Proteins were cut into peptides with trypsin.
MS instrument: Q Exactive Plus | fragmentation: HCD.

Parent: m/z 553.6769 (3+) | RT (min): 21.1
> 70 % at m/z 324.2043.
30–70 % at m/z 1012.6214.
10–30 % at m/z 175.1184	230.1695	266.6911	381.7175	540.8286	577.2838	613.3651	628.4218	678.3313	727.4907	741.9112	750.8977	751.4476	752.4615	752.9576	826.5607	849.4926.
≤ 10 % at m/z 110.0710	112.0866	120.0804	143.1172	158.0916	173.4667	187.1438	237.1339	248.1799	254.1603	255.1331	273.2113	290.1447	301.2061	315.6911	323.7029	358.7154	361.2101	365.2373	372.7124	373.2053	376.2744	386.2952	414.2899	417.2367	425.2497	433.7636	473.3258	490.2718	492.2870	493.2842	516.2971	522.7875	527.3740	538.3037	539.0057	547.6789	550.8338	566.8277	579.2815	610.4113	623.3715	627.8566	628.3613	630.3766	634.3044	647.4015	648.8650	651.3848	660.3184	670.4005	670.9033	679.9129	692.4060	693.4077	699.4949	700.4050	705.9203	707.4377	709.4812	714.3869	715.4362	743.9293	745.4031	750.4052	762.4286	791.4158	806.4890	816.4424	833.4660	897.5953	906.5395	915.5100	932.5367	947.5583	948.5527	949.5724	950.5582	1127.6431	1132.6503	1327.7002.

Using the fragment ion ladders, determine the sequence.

At charge 3+, a precursor m/z of 553.6769 gives a neutral mass of 1658.009 Da.

y fragments, read from the C-terminus, starting with one water and one proton (19.018):
y1 376.2744: +357.2566 = K(+229.16)
y3 647.4015: +271.1271 = possibly D + R
y4 762.4286: +115.0271 = tentatively D
y5 833.4660: +71.0374 = A
y6 932.5367: +99.0707 = V
y8 1132.6503: +200.1136 = possibly L/I + S, or T + V
The whole peptide (MH+) lies 526.37 above the last y ion, matching an unassigned stretch

b ladder (N-terminus first), start = proton (1.007):
b1 301.2061: +300.1988 = A with the terminal +229.16
b2 414.2899: +113.0838 = L/I
b3 527.3740: +113.0841 = L/I
b4 628.4218: +101.0478 = T
b5 727.4907: +99.0689 = V
b6 826.5607: +99.0700 = V
b7 897.5953: +71.0346 = A
b8 1012.6214: +115.0261 = tentatively D
b9 1127.6431: +115.0217 = D
Last b ion to MH+ minus water: 513.36 = possibly K(+229.16) + R

The complement of y 376.2744 lies 156.11 from b 1127.6431: R

Together the steps give [TMT6plex]-ALLTVVA[gap 115.0261]DRK[TMT6plex], with each open stretch written as its mass. Any L could be I.

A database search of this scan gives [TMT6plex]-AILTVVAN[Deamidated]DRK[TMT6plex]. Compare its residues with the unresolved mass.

115.0261 = N[Deamidated] (calculated 115.027)
The whole peptide comes to 1658.013 Da, against 1658.009 measured.

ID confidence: 99%
Interpreted peaks: R-NH3 immonium (112.0866) | whole tag (230.1695) | y2 2+ (266.6911) | a1 (273.2113) | b1 (301.2061) | y3-NH3 2+ (315.6911) | y3 2+ (324.2043) | y4-H2O 2+ (372.7124) | y4-NH3 2+ (373.2053) | y1 (376.2744) | y4 2+ (381.7175) | a2 (386.2952) | b2 (414.2899) | y5 2+ (417.2367) | b3 (527.3740) | prec-H2O 3+ (547.6789) | y8 2+ (566.8277) | b4-H2O (610.4113) | y9 2+ (623.3715) | b4 (628.4218) | y3-NH3 (630.3766) | y3 (647.4015) | y10-H2O 2+ (670.9033) | y10 2+ (679.9129) | a5 (699.4949) | b5-H2O (709.4812) | b5 (727.4907) | y4-NH3 (745.4031) | y4 (762.4286) | y5-NH3 (816.4424) | b6 (826.5607) | y5 (833.4660) | b7 (897.5953) | y6-NH3 (915.5100) | y6 (932.5367) | b8 (1012.6214) | b9 (1127.6431) | y8 (1132.6503)